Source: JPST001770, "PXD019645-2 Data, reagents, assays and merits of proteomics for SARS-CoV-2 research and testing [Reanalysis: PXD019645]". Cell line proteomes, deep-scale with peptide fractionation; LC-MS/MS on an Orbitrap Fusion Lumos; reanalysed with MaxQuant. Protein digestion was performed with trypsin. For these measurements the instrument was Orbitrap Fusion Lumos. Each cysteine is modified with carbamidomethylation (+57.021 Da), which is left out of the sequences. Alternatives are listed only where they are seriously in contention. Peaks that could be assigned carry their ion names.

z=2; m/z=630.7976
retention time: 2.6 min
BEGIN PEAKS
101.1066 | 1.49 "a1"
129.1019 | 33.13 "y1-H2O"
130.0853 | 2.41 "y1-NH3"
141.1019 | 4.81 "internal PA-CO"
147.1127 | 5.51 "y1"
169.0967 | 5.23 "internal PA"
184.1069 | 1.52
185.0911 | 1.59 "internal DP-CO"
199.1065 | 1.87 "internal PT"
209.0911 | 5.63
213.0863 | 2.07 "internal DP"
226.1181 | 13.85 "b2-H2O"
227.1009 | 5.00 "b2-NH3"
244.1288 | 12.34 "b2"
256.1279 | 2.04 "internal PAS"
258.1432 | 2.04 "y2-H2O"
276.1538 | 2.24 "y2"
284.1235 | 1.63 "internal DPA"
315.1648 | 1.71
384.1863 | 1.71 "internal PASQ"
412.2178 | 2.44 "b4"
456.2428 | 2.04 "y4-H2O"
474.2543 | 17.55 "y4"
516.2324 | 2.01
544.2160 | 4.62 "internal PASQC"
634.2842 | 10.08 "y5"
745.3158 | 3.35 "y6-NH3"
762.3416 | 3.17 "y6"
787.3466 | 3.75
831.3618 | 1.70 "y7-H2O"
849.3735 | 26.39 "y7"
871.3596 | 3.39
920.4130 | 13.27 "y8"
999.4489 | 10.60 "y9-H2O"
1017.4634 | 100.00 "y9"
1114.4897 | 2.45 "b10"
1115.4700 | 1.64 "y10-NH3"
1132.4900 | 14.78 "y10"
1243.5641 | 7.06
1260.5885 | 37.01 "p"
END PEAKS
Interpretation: KDPASQCPTEK
Assignment confidence: confident, 99%
Modified residues: only the fixed ones | Chemical formula: C51H85N15O20S | Precursor mass error: -0.8 ppm | Matched intensity: 93% | Neutral mass: 1259.581 Da | Order taken from the database: P8-T9